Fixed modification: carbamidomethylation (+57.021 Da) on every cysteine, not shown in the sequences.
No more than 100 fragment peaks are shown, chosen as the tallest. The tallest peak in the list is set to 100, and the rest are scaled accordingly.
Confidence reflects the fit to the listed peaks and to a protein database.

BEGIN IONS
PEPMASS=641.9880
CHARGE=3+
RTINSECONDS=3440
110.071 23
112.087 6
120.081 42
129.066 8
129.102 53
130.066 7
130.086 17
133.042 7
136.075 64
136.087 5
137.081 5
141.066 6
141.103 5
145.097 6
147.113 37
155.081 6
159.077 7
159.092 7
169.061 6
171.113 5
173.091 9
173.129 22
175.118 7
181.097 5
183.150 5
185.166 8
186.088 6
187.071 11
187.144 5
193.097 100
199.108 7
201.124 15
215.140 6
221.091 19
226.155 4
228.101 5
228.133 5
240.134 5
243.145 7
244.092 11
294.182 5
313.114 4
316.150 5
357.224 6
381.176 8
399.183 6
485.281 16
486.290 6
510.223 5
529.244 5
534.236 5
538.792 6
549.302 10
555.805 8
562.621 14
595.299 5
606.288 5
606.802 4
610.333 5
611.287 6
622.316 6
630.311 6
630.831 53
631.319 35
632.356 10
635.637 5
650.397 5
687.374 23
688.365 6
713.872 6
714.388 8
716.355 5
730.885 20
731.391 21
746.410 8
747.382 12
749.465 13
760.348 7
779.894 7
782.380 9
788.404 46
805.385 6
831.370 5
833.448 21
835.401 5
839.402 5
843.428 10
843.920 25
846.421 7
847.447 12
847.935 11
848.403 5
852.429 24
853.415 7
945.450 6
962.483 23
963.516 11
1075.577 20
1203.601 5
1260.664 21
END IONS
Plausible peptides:
1) GYQDSIGQLESDLRNTK: highly likely, 90%
Mods: none | Explained intensity: 57% | Bond coverage: 10 of 16 | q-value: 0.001 | Termini: one end was not made by the enzyme | Stretches of unproven order: G1-Y2, G7-Q8, D12-T16
Peak assignments: {"147.11": "y1", "746.41": "y6", "833.45": "y7", "962.48": "y8", "1075.58": "y9", "1260.66": "y11", "630.83": "y11 2+", "687.37": "y12 2+", "730.89": "y13 2+", "788.40": "y14 2+", "852.43": "y15 2+", "221.09": "b2", "129.10": "y1-H2O", "130.09": "y1-NH3", "173.09": "y3-NH3 2+", "622.32": "y11-NH3 2+", "779.89": "y14-NH3 2+", "843.43": "y15-H2O 2+", "843.92": "y15-NH3 2+", "831.37": "b8-H2O", "193.10": "a2", "171.11": "int IG", "173.13": "int SI-CO", "186.09": "int GQ", "201.12": "int SI", "244.09": "int QD", "316.15": "int DSI", "485.28": "int LRNT", "112.09": "immonium R-NH3", "136.08": "immonium Y", "137.08": "immonium Y 13C", "731.39": "y13 2+ 13C"}

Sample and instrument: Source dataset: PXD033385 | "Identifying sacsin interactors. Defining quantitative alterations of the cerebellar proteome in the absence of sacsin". Species listed for the study: Homo sapiens and Mus musculus. Recorded for this sample: strain: C57BL/6; material: cerebellum; genotype: Sacs knockout; extract: whole tissue lysate (8 M urea); method: Orbitrap Exploris 480. The sample was digested using trypsin. Fragmented by HCD.